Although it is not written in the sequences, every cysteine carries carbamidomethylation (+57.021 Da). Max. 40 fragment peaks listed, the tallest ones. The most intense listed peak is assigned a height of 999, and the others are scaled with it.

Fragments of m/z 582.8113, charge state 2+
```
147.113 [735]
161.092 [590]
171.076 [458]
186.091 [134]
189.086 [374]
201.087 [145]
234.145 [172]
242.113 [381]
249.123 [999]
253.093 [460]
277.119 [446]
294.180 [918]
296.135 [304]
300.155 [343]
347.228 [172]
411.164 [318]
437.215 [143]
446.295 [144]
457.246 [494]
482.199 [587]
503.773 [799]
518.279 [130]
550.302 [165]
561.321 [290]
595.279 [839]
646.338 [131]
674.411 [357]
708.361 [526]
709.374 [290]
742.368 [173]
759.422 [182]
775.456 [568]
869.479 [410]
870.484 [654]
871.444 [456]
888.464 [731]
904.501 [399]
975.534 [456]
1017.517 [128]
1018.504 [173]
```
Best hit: SAHDALIYFK - 90%
PTMs: none
Monoisotopic mass: 1163.5975 Da
Precursor error: +9.0 ppm
Intensity explained: 46%
Bonds covered: 8 of 9
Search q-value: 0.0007
Marked peaks:
```
147.113 [735] <y1>
161.092 [590] <?>
171.076 [458] <?>
186.091 [134] <?>
189.086 [374] <?>
201.087 [145] <?>
234.145 [172] <?>
242.113 [381] <?>
249.123 [999] <?>
253.093 [460] <internal-HD>
277.119 [446] <?>
294.180 [918] <y2>
296.135 [304] <b3>
300.155 [343] <internal-DAL>
347.228 [172] <?>
411.164 [318] <b4>
437.215 [143] <internal-HDAL>
446.295 [144] <?>
457.246 [494] <y3>
482.199 [587] <b5>
503.773 [799] <y8^2>
518.279 [130] <?>
550.302 [165] <?>
561.321 [290] <?>
595.279 [839] <b6>
646.338 [131] <?>
674.411 [357] <?>
708.361 [526] <b7>
709.374 [290] <?>
742.368 [173] <?>
759.422 [182] <?>
775.456 [568] <?>
869.479 [410] <y7>
870.484 [654] <?>
871.444 [456] <b8>
888.464 [731] <?>
904.501 [399] <?>
975.534 [456] <?>
1017.517 [128] <?>
1018.504 [173] <b9>
```

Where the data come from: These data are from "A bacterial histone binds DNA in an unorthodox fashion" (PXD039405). Sample conditions: organism: Bdellovibrio bacteriovorus; material: cells; extract: whole cell extract; method: Q Exactive, HCD, 120 min gradient. Proteolysis: trypsin. Frag. method: HCD.